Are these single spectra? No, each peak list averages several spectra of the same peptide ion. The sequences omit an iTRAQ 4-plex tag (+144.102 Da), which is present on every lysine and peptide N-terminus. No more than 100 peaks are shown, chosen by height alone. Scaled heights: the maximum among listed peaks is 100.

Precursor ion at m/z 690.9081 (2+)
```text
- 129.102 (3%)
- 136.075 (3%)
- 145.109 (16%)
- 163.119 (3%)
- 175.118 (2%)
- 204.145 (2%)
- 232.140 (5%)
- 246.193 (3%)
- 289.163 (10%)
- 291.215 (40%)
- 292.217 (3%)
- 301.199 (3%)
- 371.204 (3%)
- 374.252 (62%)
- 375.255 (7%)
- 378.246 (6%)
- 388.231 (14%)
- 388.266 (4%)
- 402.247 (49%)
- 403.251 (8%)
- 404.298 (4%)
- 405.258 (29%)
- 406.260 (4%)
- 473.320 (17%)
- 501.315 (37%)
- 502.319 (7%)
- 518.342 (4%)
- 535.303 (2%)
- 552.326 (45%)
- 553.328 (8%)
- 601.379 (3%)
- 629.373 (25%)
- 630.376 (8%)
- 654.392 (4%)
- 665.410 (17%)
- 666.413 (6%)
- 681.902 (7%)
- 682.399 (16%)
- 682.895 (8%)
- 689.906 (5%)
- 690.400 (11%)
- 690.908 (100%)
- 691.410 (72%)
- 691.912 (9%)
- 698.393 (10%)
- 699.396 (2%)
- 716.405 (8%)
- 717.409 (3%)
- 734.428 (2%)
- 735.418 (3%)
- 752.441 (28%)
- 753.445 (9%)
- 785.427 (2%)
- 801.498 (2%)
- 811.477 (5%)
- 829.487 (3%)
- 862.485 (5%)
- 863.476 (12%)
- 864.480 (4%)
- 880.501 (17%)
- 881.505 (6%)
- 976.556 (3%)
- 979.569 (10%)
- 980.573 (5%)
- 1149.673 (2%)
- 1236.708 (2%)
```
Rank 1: SGLVQSLFNK
Estimated confidence: 99%
Alternatives: nothing close
Elemental formula: C57[13C]6H105N15[15N]2O17
Matched intensity: 93%
Backbone bonds with an ion: 9 of 9
Ion assignments: 145.109 intact tag, 204.145 a1, 232.140 b1, 289.163 b2, 291.215 y1, 292.217 y1 isotope, 374.252 a3, 375.255 a3 isotope, 388.231 y2-NH3, 402.247 b3, 403.251 b3 isotope, 405.258 y2, 406.260 y2 isotope, 473.320 a4, 501.315 b4, 502.319 b4 isotope, 535.303 y3-NH3, 552.326 y3, 553.328 y3 isotope, 601.379 a5, 629.373 b5, 630.376 b5 isotope, 665.410 y4, 666.413 y4 isotope, 681.902 prec-H2O++, 682.399 prec-NH3++, 682.895 prec-NH3++ isotope, 690.908 prec++, 691.410 prec++ isotope, 691.912 prec++ 2nd isotope, 698.393 b6-H2O, 699.396 b6-H2O isotope, 716.405 b6, 717.409 b6 isotope, 734.428 y5-H2O, 735.418 y5-NH3, 752.441 y5, 753.445 y5 isotope, 801.498 a7, 811.477 b7-H2O, 829.487 b7, 862.485 y6-H2O, 863.476 y6-NH3, 864.480 y6-NH3 isotope, 880.501 y6, 881.505 y6 isotope, 976.556 b8, 979.569 y7, 980.573 y7 isotope, 1149.673 y9

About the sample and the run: Derived from Plasmodium falciparum. Dissociation method: HCD.